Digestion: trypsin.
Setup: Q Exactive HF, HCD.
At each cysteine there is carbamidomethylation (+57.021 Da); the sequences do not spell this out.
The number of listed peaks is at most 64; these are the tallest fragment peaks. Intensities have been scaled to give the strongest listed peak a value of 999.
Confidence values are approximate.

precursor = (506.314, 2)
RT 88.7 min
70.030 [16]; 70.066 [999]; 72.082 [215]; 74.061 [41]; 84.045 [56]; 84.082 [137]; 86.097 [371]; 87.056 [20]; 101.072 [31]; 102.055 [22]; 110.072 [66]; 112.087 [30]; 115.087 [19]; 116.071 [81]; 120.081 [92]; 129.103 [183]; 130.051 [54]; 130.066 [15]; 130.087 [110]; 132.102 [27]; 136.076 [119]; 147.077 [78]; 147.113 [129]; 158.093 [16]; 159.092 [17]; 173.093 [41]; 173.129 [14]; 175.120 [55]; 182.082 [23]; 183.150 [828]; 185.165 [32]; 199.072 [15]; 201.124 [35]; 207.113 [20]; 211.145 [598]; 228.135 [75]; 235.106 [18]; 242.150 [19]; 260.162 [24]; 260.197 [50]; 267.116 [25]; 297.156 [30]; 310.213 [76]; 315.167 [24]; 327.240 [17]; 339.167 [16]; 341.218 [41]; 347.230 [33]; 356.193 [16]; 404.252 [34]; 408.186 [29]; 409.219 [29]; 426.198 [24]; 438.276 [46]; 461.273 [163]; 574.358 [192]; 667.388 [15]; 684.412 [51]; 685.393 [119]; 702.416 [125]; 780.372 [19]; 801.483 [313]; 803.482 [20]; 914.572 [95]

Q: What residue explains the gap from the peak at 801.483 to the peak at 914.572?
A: The spacing of 113.089 matches leucine or isoleucine (L/I), whose residue mass is 113.084.

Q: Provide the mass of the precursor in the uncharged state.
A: Computed: 1010.613 Da. Method: (m/z − 1.00728) × 2.

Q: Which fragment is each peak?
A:
mz,ion
70.07,immonium P
72.08,immonium V
84.05,immonium Q-NH3
84.08,immonium K-NH3
86.10,immonium L/I
101.07,immonium Q
129.10,y1-H2O
130.09,y1-NH3
147.11,y1
173.13,SL-CO internal
183.15,a2
201.12,SL internal
211.15,b2
228.14,VQ internal
242.15,QL internal
260.20,y2
310.21,b3
315.17,LGGS internal
341.22,LVQ internal
347.23,y3
356.19,QLGG internal
404.25,y4
438.28,b4
461.27,y5
574.36,y6
684.41,y7-H2O
685.39,y7-NH3
702.42,y7
801.48,y8
914.57,y9

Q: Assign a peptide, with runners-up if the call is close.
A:
1. PLVQLGGSLK, very strong, 99%